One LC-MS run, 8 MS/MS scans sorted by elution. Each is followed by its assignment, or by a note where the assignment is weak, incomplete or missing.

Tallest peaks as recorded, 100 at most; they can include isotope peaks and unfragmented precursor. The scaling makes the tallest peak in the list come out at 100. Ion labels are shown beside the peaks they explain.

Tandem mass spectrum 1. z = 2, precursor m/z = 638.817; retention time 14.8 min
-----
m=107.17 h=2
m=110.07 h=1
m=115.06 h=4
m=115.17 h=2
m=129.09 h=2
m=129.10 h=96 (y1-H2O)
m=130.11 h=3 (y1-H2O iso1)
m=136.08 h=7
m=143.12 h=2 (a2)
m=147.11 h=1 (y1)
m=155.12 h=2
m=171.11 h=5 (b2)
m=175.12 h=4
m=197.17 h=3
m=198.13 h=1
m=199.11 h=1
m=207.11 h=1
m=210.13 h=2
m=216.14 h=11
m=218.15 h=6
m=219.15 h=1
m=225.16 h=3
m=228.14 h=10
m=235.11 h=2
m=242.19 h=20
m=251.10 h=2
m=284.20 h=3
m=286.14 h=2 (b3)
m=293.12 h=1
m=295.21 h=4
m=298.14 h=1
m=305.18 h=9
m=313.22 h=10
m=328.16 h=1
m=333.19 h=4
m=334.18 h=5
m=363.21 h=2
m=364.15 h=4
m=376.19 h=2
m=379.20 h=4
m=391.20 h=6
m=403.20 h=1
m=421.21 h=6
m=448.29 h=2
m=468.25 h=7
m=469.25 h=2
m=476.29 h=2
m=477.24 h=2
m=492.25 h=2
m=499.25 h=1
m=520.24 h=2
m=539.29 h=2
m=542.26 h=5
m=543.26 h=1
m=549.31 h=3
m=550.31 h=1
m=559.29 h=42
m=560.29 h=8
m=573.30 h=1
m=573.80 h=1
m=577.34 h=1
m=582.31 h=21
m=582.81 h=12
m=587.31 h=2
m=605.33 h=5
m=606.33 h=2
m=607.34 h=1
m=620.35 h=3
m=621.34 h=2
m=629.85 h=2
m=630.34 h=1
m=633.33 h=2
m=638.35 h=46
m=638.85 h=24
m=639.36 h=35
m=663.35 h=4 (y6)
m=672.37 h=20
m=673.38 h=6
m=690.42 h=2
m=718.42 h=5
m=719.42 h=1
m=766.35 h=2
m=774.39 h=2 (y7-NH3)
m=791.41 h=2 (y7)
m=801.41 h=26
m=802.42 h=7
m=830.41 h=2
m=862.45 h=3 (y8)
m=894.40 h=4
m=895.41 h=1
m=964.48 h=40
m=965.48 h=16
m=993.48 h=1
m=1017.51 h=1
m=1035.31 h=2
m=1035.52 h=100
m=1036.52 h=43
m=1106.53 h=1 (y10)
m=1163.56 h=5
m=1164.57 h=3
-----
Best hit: IGDEAQGTAWTK
Confidence: 0.90
Competing matches: n/a
PTMs: none
Molecular formula: C55H85N15O20
Likely also present: LKAYEIPEASR (2+, m/z 638.85): y1 (175.12), b2 (242.19), b3 (313.22), y3 (333.19), b4 (476.29), y5 (559.29), b5 (605.33), y6 (672.37), b6 (718.42), y7 (801.41), y8 (964.48), y9 (1035.52)

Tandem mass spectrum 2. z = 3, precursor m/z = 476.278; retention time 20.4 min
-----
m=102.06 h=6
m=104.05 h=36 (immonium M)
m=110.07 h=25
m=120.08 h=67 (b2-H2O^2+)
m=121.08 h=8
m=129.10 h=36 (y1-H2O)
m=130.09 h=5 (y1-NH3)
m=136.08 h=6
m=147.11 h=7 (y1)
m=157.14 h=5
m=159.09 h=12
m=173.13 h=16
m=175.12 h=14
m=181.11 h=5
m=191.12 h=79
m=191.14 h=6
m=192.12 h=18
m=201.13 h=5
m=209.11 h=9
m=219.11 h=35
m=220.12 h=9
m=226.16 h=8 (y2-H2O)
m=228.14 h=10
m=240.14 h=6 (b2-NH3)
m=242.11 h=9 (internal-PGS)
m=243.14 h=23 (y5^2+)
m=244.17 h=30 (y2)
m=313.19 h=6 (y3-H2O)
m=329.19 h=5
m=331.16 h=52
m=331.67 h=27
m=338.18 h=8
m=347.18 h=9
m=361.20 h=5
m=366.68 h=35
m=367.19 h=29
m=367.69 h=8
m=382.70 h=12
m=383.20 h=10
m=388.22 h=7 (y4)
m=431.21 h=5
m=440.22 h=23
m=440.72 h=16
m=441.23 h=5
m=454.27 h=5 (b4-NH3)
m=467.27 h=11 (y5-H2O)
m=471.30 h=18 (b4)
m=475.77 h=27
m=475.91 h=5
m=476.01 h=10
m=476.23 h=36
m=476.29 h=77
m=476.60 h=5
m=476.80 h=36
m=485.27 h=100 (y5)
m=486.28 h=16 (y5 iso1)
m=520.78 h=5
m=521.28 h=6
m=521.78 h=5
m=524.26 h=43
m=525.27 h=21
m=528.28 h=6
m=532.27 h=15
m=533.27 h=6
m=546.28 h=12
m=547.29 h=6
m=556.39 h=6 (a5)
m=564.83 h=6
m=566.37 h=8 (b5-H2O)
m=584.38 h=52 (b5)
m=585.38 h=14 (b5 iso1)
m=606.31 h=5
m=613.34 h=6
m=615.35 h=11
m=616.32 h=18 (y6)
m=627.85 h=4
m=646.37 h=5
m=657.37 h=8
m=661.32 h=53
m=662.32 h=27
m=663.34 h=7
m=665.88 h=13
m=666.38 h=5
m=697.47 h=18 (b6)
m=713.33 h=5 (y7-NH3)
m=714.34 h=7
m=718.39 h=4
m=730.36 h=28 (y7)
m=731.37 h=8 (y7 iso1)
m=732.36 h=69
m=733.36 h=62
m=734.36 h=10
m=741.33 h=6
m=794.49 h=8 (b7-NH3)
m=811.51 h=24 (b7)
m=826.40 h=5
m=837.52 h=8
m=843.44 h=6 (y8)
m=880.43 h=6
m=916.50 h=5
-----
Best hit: KQTLIINMPGSPK
Confidence: 0.99
Competing matches: n/a
PTMs: none
Molecular formula: C63H111N17O18S

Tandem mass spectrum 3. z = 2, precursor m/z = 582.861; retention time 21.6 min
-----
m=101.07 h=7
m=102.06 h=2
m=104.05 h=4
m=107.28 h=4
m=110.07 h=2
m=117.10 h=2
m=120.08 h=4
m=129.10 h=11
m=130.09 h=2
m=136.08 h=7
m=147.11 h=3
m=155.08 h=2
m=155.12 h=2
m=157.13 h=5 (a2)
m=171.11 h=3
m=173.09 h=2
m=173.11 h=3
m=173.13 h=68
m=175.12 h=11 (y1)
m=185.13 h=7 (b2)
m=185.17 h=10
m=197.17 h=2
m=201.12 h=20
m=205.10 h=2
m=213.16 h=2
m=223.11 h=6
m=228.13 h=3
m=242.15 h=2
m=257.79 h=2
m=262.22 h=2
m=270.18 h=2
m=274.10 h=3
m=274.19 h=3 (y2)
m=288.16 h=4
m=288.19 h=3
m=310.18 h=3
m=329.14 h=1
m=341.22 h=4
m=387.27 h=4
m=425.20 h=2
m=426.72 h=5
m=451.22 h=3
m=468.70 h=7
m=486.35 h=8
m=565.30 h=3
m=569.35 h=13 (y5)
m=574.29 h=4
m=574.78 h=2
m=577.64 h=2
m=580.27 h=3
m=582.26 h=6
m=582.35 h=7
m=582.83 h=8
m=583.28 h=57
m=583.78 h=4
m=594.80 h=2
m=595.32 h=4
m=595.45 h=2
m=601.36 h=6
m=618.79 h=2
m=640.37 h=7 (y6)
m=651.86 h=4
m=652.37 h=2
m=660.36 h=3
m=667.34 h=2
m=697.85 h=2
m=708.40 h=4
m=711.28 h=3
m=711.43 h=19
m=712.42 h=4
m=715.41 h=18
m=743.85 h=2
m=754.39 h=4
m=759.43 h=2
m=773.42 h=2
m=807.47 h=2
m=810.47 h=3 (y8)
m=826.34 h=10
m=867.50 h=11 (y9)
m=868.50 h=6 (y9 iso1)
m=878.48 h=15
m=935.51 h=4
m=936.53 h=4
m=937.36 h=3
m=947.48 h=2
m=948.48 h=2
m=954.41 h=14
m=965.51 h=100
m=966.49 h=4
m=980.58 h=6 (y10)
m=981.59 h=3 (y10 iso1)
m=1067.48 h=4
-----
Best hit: IALGVAAPTPVR
Confidence: 0.90
Competing matches: n/a
PTMs: none
Molecular formula: C53H93N15O14
Likely also present: VLQDMEFER (2+, m/z 583.78): b2 (213.16), b3 (341.22), y4 (580.27), y6 (826.34), y8 (1067.48)

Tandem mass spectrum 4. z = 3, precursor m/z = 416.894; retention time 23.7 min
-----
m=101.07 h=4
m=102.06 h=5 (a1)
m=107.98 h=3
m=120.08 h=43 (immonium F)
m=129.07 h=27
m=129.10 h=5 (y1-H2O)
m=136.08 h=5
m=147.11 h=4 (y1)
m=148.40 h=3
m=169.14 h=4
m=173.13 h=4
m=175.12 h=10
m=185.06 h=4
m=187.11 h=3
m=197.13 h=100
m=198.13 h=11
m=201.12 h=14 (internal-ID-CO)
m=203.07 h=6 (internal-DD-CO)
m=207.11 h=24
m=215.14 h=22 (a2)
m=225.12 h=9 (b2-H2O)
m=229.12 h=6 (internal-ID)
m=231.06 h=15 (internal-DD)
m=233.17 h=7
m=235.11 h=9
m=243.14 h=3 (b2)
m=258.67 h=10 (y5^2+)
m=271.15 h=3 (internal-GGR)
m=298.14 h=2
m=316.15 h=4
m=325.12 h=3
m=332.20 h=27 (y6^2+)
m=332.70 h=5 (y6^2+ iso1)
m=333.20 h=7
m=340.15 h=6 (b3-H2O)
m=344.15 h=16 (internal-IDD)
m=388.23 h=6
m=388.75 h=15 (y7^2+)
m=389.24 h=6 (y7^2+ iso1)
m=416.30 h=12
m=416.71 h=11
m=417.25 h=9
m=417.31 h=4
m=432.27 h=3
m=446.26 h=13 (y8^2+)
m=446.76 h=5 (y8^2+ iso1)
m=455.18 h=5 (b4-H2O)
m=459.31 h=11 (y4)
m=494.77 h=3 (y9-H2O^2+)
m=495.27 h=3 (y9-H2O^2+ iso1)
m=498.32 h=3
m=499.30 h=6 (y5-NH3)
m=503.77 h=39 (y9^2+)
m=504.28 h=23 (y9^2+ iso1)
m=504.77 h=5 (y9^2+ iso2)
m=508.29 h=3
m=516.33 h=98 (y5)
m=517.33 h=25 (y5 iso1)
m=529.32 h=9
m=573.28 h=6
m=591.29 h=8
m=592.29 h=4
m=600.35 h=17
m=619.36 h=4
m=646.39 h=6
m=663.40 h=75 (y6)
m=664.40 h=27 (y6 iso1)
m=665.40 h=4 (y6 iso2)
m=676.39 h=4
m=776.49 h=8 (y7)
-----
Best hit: EIDDLFGGRVK
Confidence: 0.99
Competing matches: n/a
PTMs: none
Molecular formula: C55H89N15O18

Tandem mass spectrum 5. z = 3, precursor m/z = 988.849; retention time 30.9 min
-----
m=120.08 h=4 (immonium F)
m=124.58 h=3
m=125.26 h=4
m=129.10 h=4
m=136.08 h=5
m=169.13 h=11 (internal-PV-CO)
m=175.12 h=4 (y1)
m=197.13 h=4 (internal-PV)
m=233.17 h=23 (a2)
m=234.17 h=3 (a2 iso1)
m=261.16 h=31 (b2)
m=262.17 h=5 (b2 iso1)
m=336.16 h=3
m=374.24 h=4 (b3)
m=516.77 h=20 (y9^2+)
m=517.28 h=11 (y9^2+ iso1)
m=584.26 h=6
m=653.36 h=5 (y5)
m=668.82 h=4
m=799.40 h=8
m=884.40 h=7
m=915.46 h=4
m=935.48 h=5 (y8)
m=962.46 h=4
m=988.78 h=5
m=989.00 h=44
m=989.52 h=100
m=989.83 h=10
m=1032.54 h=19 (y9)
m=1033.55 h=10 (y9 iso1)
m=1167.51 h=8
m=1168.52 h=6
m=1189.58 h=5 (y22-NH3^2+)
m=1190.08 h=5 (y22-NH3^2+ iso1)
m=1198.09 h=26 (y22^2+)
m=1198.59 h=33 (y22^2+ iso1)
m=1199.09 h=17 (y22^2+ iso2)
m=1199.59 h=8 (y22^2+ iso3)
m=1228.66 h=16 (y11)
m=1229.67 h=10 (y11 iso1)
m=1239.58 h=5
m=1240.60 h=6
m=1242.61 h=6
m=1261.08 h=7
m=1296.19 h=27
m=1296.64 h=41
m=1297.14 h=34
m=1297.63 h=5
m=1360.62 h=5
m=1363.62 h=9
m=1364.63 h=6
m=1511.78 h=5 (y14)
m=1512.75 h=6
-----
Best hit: FIIPVPNGFTETHPADPVPPGQPHPFR
Confidence: 0.90
Competing matches: n/a
PTMs: none
Molecular formula: C140H202N36O36

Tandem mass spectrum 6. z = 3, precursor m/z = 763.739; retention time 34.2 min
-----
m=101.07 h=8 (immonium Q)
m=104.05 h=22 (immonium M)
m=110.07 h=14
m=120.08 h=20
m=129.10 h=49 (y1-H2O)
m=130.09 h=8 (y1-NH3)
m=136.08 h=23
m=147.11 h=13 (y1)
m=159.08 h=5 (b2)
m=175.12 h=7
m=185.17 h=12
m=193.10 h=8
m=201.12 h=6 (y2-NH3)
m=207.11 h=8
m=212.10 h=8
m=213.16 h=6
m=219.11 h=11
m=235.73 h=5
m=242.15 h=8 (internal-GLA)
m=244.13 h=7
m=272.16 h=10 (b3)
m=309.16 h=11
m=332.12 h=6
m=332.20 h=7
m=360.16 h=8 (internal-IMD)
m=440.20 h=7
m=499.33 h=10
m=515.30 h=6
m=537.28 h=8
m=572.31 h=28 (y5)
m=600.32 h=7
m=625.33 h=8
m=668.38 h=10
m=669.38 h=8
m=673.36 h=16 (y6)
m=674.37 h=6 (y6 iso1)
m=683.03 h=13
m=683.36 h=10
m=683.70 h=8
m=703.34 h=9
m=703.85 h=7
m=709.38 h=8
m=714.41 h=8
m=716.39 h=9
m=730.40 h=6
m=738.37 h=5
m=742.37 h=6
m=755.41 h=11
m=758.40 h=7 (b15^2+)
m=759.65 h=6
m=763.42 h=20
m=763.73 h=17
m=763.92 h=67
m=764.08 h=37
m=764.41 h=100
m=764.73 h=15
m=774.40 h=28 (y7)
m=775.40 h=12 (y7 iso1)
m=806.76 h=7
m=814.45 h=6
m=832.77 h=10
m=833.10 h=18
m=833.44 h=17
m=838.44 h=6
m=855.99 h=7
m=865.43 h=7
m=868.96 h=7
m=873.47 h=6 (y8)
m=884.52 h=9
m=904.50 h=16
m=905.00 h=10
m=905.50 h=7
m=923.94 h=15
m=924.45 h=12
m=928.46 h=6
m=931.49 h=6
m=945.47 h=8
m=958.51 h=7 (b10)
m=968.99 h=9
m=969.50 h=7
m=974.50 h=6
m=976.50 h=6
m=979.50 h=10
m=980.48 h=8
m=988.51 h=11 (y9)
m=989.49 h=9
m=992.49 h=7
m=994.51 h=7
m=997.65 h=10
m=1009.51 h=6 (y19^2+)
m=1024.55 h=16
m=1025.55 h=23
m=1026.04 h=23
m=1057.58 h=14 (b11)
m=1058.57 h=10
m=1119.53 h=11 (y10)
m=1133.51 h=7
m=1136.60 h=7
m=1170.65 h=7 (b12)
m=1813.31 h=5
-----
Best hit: TGLAEMLKGGVIMDVTTPEQAK
Confidence: 0.99
Competing matches: n/a
PTMs: none
Molecular formula: C98H169N25O33S2

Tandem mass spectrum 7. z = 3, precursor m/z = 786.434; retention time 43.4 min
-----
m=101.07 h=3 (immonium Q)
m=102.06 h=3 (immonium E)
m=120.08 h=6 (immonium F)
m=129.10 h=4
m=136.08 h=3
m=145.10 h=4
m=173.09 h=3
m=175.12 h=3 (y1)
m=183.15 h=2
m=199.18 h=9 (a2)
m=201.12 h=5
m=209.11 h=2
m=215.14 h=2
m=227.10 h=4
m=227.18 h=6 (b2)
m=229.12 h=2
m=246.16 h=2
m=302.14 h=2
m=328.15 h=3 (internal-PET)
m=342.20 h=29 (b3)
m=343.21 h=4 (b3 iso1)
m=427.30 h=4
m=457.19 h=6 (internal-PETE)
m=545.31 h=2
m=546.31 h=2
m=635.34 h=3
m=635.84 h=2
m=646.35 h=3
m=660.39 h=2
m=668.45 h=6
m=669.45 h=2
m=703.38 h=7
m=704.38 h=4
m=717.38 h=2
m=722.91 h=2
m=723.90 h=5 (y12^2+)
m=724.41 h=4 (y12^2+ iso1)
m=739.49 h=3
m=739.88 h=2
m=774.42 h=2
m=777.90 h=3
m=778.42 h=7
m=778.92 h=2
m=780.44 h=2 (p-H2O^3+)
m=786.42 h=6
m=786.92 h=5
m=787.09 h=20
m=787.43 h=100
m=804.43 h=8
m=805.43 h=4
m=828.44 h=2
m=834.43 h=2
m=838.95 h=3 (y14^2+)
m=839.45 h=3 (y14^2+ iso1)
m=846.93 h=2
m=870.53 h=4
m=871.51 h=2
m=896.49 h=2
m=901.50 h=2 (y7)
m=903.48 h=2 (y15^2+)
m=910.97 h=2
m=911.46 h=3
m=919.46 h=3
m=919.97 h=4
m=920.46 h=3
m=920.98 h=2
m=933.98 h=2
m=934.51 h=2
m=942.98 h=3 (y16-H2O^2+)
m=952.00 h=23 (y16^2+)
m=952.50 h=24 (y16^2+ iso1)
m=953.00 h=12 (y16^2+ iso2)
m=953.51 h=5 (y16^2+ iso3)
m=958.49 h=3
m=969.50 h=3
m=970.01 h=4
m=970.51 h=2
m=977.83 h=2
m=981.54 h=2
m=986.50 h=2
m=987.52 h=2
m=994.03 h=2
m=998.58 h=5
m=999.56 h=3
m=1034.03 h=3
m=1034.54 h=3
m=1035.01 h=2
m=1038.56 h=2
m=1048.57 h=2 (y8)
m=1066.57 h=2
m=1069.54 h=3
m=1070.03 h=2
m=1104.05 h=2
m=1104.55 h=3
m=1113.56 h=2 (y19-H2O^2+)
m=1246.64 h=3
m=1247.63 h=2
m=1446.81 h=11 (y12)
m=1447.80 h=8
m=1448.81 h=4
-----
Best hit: LLDIPETEPSTLFQLLDEKR
Confidence: 0.99
Competing matches: n/a
PTMs: none
Molecular formula: C106H173N25O35
Likely also present: TAEVELDEAHRLIMTQVEASLTGTGLEAR (4+, m/z 785.91): b2 (173.09), y2 (246.16), b3 (302.14), y5 (545.31), y6 (646.35), y7 (703.38), y8 (804.43)

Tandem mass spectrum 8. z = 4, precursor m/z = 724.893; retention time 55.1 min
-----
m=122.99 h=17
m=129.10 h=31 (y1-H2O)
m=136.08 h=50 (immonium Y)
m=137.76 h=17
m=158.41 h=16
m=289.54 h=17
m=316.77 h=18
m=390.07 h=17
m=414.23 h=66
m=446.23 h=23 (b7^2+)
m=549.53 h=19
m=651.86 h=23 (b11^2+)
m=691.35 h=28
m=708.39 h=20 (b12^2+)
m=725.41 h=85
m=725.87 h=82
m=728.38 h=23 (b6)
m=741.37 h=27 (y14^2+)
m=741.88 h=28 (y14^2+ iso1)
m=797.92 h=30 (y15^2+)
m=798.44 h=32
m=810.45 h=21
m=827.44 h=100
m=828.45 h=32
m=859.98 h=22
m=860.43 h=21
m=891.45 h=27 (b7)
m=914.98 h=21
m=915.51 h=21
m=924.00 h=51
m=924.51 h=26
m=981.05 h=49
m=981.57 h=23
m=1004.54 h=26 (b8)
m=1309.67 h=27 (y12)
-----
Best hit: MRTPIEYLANLLTAGDTETVADVFKK
Confidence: 0.60
Competing matches: n/a

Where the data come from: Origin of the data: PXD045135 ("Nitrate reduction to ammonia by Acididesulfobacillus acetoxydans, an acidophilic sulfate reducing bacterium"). Organism of origin: Acididesulfobacillus acetoxydans. Sample conditions: strain: DSM 29876; material: cells; medium: anoxic basal medium with glycerol and yeast extract; time: mid-exponential phase; treatment: nitrate as electron acceptor (20 mM nitrate). Protease for the digest: trypsin. The spectra come from Orbitrap Exploris 480, and fragmentation was by HCD.